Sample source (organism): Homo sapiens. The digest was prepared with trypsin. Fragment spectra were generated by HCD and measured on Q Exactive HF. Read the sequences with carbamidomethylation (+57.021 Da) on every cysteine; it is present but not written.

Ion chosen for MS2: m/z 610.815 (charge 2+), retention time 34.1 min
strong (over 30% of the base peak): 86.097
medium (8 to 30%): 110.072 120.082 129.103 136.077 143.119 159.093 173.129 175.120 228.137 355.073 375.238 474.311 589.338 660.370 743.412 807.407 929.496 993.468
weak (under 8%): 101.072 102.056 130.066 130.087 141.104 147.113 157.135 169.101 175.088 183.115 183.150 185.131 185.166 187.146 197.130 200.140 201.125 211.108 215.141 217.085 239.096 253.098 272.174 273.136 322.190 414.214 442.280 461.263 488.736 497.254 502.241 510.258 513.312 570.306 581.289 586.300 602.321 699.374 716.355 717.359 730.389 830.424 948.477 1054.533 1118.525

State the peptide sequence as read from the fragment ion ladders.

Taking the precursor at m/z 610.815 with its charge of 2+, we get a neutral mass of 1219.615 Da.

Starting from water plus a proton (19.018), the y series reads from the C-terminus:
y1 175.120: +156.102 = R
y3 375.238: +200.118 = a gap that could be L/I + S, or T + V
y4 474.311: +99.073 = V
y5 589.338: +115.027 = D
y6 660.370: +71.032 = A
y7 807.407: +147.037 = M(+15.99)
y8 993.468: +186.061 = W
Between the last y ion and the whole peptide (MH+): 227.15 = a gap that could be A + R, or K + V

b series, N-terminal end first, starting from the mass of a proton (1.007):
b2 228.137: +227.130 = a gap that could be A + R, or L/I + N, or Q + V
b3 414.214: +186.077 = W

The steps fix [227.130]WM[Oxidation]ADV[200.118]R, where a mass stands for residues that they leave open.

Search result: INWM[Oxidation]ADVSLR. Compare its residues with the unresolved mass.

227.130 Da is IN, whose residues add up to 227.127.
200.118 Da is SL, whose residues add up to 200.116.
The peptide's calculated mass is 1219.602 Da.

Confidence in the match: 99%
Peak annotations: 86.097 (Imm-L/I), 159.093 (Imm-W), 173.129 (int SL-CO), 175.120 (y1), 183.115 (int SL-H2O), 200.140 (a2), 201.125 (int SL), 211.108 (b2-NH3), 228.137 (b2), 375.238 (y3), 414.214 (b3), 474.311 (y4), 488.736 (y8-NH3²⁺), 497.254 (y8²⁺), 589.338 (y5), 660.370 (y6), 743.412 (y7-CH4SO), 807.407 (y7), 929.496 (y8-CH4SO), 993.468 (y8)